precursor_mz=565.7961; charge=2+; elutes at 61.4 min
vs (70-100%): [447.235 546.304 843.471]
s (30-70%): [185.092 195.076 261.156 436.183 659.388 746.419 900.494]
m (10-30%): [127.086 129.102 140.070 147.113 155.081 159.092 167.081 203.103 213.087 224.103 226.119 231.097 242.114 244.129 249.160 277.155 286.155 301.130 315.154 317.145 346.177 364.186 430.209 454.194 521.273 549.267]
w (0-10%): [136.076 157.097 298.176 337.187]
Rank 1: ETGPSIVWNK
Assignment confidence: confident
PTMs: none
Elemental formula: C51H79N13O16
Calculated mass: 1129.5768 Da
Mass error: +0.8 ppm
Matched intensity: 76%
Bonds covered: 8 of 9
Precursor neutral mass: 1129.578 Da
Residues the ladder does not order: E1-T2
Fragment matches:
y(1): 147.113
y(2): 261.156
y(3): 447.235
y(4): 546.304
y(5): 659.388
y(6): 746.419
y(7): 843.471
y(8): 900.494
b(2): 231.097
y(1)-H2O: 129.102
y(2)-NH3: 244.129
y(3)-NH3: 430.209
b(2)-H2O: 213.087
b(5)-H2O: 454.194
a(2): 203.103
GP-CO internal: 127.086
GP internal: 155.081
PS-CO internal: 157.097
PS-H2O internal: 167.081
PS internal: 185.092
GPS-H2O internal: 224.103
GPS internal: 242.114
VW internal: 286.155
PSI internal: 298.176
WN internal: 301.130
Imm-W: 159.092

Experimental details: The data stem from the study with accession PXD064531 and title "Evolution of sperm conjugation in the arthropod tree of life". Experimental condition: organism: Cuerna striata; material: spermatostyles (pooled from several males); extract: SDS-PAGE gel slice, in-gel tryptic digest; fraction: gel slice 3. The peptides come from proteins digested with trypsin. The data come from Orbitrap Fusion Lumos.